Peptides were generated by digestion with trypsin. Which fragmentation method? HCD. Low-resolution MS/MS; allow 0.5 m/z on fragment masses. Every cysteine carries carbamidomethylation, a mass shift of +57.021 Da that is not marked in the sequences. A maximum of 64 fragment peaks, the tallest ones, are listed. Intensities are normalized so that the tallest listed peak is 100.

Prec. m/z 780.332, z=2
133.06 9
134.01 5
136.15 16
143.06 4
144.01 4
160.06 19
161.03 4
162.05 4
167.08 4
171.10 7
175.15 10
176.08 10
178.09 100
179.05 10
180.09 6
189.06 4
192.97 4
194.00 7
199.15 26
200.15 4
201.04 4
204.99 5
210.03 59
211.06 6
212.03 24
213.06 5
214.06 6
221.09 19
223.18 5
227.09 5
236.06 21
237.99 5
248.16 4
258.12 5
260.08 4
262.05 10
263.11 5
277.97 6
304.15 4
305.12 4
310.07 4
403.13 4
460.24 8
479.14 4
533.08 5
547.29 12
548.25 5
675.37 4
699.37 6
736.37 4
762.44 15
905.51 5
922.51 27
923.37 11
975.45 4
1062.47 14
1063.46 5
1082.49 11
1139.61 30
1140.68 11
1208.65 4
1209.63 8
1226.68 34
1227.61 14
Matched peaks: y1 +R at 175.15; y2 +E at 304.15; y5 +SGV at 547.29; y6 +Q at 675.37; y7 +S at 762.44; y8 +C at 922.51; y9 +C at 1082.49; y11 +SG at 1226.68; b2 +YG at 221.09; y8-17 at 905.51; y11-18 at 1208.65; b5-18 or y4 at 460.24; y10 or b11-18 at 1139.61; y5 iso1 at 548.25; y8 iso1 at 923.37; y11 iso1 at 1227.61
Sequence: YGLSGCCSQSGVER
Match confidence: very high
PTMs: only the fixed ones | Formula: C61H98N20O24S2 | Explained intensity: 30% | Backbone bonds with an ion: 9 of 13 | Observed mass: 1558.649 Da | Residues the ladder does not order: Y1-G2, S4-G5, S10-V12